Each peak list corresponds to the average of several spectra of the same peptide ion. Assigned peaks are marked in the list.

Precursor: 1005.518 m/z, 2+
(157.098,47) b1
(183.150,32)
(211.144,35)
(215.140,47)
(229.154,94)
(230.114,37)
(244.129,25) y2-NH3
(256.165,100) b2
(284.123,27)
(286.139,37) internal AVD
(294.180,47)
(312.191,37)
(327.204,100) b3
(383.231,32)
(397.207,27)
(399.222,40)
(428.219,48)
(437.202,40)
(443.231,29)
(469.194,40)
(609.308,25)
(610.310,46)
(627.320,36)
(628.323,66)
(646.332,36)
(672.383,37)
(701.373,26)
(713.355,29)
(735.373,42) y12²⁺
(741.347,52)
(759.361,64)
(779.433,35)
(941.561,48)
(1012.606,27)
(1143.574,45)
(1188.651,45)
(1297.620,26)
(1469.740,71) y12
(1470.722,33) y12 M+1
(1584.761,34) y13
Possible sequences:
#1 (+43.01)-IVAVDPILNDEHYINNK | 90%
Modifications: carbamylation on the N-terminus; Molecular formula: C89H140N24O29

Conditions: Sample organism: Escherichia coli. The experiment used HCD for fragmentation.